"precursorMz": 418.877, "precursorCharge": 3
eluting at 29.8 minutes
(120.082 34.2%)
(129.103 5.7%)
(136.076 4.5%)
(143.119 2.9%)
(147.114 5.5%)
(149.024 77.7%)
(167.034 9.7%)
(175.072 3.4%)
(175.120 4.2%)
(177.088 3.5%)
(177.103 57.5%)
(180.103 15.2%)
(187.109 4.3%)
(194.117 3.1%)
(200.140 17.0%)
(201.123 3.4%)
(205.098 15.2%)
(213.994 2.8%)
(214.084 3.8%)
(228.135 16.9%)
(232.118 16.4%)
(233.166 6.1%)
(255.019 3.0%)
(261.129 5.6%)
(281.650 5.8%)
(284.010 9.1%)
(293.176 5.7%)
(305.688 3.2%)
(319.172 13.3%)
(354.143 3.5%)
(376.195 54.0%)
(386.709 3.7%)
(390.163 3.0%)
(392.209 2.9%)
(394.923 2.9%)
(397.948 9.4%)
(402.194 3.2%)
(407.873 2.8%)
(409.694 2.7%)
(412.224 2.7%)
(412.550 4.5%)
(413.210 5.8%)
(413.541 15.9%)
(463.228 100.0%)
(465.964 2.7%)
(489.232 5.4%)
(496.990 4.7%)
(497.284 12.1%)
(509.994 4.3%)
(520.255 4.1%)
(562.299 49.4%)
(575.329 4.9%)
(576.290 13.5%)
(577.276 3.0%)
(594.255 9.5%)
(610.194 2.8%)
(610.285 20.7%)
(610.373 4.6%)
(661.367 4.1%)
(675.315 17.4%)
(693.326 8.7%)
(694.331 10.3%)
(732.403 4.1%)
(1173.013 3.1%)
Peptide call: unidentified
Observed mass: 1253.609 Da

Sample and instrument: The material is from Homo sapiens. Fragmentation method: HCD.